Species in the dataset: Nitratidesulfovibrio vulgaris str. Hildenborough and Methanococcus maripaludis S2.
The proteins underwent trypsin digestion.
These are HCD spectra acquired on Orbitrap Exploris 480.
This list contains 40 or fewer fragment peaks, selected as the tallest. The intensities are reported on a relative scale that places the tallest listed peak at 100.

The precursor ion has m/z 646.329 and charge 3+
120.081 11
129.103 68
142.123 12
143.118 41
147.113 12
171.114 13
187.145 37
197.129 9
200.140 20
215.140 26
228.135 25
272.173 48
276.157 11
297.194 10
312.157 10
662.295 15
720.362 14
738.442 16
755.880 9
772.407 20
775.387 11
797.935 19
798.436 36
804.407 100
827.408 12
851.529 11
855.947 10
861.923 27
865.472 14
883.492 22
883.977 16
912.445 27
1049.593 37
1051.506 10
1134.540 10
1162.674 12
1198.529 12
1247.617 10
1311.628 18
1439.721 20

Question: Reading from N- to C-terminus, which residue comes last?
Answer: K, that is, lysine.

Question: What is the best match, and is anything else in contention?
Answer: ITDPAKLM(+15.99)EFIEQEEK
Confidence in the match: 99%
Alternative assignments: none close

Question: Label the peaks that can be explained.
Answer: 147.113 y1; 276.157 y2; 775.387 y6; 1051.506 y8; 1198.529 y9; 1311.628 y10; 1439.721 y11; 720.362 y11^2+; 755.880 y12^2+; 804.407 y13^2+; 861.923 y14^2+; 912.445 y15^2+; 215.140 b2; 129.103 y1-H2O; 1134.540 y9-CH4SO; 1247.617 y10-CH4SO; 772.407 y13-CH4SO^2+; 197.129 b2-H2O; 312.157 b3-H2O; 187.145 a2; 200.140 internal AK; 297.194 internal PAK; 120.081 imm F

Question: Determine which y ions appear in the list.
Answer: y1, y2, y6, y8, y9, y10, y11, y12, y13, y14 and y15.

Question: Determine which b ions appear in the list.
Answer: b2.